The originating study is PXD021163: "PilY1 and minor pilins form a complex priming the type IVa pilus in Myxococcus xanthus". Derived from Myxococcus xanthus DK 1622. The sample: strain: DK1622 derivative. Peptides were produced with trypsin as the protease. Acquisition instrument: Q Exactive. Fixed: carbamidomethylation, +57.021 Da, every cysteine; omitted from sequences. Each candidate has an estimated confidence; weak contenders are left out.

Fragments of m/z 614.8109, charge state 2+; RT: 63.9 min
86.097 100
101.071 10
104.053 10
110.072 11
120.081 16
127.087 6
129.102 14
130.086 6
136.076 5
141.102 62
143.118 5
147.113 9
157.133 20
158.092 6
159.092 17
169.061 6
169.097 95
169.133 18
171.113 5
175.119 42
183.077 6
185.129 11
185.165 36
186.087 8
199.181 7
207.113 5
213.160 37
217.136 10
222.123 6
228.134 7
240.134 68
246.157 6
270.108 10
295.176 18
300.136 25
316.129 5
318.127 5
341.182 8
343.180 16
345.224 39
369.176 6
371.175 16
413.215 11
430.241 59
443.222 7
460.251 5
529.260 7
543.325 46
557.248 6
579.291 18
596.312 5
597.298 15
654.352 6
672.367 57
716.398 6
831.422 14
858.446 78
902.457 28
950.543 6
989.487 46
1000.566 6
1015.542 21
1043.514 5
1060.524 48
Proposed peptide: APAMWELPTGR (99%)
Modifications: none
Formula: C55H85N15O15S
Mass error: +0.2 ppm
Intensity explained: 65%
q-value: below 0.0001
Protein: TssC1 N-terminal domain-containing protein (MXAN_0113, Q1DG27)
Protein positions: 407-417
Measured neutral mass: 1227.607 Da
Residues whose order the peaks leave open: P8-G10
Assignments:
* 86.097 = immonium L/I
* 104.053 = immonium M
* 141.102 = a2
* 158.092 = y1-NH3
* 159.092 = immonium W
* 169.097 = b2
* 175.119 = y1
* 222.123 = b3-H2O
* 240.134 = b3
* 300.136 = internal PAM
* 316.129 = internal WE
* 318.127 = internal MW
* 343.180 = a4
* 371.175 = b4
* 413.215 = y4-NH3
* 430.241 = y4
* 529.260 = a5
* 543.325 = y5
* 557.248 = b5
* 579.291 = y10(2+)
* 654.352 = y6-H2O
* 672.367 = y6
* 858.446 = y7
* 989.487 = y8
* 1060.524 = y9